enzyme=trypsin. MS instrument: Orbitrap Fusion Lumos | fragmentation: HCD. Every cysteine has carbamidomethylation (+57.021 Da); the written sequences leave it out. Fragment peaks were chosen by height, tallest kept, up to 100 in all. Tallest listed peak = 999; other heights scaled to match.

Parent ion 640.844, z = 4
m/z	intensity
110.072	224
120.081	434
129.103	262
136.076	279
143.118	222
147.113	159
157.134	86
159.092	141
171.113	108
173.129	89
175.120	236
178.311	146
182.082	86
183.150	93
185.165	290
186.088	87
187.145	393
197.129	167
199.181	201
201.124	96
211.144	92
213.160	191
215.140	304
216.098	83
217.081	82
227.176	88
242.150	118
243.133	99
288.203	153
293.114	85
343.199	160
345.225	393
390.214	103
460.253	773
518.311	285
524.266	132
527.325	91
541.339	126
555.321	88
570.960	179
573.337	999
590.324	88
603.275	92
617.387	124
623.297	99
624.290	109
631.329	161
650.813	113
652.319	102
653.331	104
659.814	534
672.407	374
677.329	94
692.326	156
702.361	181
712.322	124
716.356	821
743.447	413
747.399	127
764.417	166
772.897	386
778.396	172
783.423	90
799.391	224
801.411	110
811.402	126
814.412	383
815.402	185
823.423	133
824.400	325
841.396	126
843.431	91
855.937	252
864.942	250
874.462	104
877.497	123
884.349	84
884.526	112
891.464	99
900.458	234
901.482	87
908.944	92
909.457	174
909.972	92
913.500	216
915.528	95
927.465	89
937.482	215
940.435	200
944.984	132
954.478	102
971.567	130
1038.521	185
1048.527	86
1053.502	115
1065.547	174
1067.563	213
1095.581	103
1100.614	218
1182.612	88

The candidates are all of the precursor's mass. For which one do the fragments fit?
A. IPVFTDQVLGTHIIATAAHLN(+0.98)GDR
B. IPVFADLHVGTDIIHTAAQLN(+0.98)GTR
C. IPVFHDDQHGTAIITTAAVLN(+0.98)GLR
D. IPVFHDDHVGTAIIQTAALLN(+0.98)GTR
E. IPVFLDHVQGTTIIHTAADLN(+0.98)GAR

C.

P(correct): 99%
Ion assignments: [(110.072, "imm. H"), (120.081, "imm. F"), (143.118, "internal-AV-CO"), (171.113, "internal-AV"), (175.120, "y(1)"), (183.150, "a(2)"), (185.165, "internal-VL-CO"), (187.145, "internal-IT-CO"), (197.129, "internal-PV"), (199.181, "internal-II-CO"), (211.144, "b(2)"), (213.160, "internal-VL"), (215.140, "internal-IT"), (227.176, "internal-II"), (242.150, "internal-AAV"), (288.203, "y(2)"), (343.199, "internal-GTAI"), (345.225, "y(3)"), (460.253, "y(4)"), (573.337, "y(5)"), (624.290, "b(11)++"), (650.813, "b(12)-H2O++"), (659.814, "b(12)++"), (672.407, "y(6)"), (716.356, "b(13)++"), (743.447, "y(7)"), (772.897, "b(14)++"), (814.412, "b(15)-H2O++"), (823.423, "b(15)++"), (824.400, "b(7)"), (864.942, "b(16)-H2O++"), (900.458, "b(17)-H2O++"), (909.457, "b(17)++"), (915.528, "y(9)"), (944.984, "b(18)++")]